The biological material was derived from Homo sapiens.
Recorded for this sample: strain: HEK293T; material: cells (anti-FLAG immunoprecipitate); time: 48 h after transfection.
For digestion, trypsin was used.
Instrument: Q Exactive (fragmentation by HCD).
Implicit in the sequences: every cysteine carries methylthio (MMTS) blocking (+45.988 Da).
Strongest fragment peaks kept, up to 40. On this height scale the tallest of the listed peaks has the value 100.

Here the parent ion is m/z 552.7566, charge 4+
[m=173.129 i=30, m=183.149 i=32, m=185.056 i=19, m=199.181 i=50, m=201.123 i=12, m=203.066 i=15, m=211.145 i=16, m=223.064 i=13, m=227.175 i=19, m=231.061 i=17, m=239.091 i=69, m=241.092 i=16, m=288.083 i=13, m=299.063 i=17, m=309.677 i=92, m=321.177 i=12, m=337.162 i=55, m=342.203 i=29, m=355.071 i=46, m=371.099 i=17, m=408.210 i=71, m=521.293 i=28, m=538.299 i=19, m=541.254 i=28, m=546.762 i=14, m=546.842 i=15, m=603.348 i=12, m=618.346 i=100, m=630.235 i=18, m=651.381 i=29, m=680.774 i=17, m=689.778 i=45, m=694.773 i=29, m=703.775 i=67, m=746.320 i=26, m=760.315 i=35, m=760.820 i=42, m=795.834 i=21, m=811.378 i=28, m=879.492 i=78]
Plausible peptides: {"DDGVSIPGEYTSFLAPISSSK, carrying a calcium ion in place of two protons (+37.947 Da) at an undetermined site": "low"}
Precursor neutral mass: 2206.997 Da
Identified fragments:
203.066  a2
231.061  b2
288.083  b3
309.677  y6(2+)
321.177  y3
408.210  y4
521.293  y5
618.346  y6
811.378  y15(2+)